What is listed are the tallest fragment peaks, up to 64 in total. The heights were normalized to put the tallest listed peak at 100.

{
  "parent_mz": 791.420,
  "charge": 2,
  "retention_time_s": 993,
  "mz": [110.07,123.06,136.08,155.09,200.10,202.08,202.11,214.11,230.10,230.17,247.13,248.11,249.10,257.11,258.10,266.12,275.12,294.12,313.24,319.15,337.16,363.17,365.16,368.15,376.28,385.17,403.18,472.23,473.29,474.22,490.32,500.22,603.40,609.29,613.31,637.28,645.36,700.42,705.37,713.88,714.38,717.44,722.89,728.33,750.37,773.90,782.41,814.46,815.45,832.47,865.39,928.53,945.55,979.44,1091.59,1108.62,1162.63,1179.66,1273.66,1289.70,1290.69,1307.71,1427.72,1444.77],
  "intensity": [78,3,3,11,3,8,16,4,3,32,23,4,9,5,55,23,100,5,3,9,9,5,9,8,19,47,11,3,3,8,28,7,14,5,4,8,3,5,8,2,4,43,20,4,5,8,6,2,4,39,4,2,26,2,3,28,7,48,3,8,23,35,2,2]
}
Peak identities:
275.12: b2
110.07: imm. H
1179.66: y8
385.17: b3-18
717.44: y4
832.47: y5
1307.71: y9
230.17: whole tag
490.32: y2
1108.62: y7
945.55: y6
1290.69: y9-17
266.12: int HQ
247.13: a2
722.89: y10^2
376.28: y1
603.40: y3
403.18: b3
337.16: int HQA
474.22: b4
1289.70: y9-18
637.28: b5
1162.63: y8-17
500.22: int HQAY
782.41: parent-18^2
700.42: y4-17
363.17: int QAY
257.11: b2-18
750.37: b6
609.29: a5
865.39: b7
815.45: y5-17
714.38: y10-17^2
136.08: imm. Y
645.36: y9-18^2
1091.59: y7-17
200.10: int QA
1444.77: y10
979.44: b8
928.53: y6-17
814.46: y5-18
713.88: y10-18^2
Peptide call: HHQAYIDNLNK(+229.16)
Match probability: 0.99
Other candidates: none
Modifications: a TMT 6/10/11-plex tag on K11
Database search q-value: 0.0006
Order taken from the database: none

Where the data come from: The specimen is from Chryseobacterium sp. P567. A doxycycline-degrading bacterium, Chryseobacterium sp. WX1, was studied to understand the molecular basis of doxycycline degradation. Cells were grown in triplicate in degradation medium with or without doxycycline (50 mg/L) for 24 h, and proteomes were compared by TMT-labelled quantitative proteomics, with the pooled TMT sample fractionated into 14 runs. Experimental condition: strain: WX1; material: cells; time: 24 h; medium: doxycycline degradation medium. For digestion, trypsin was used. Setup: Orbitrap Exploris 480, HCD.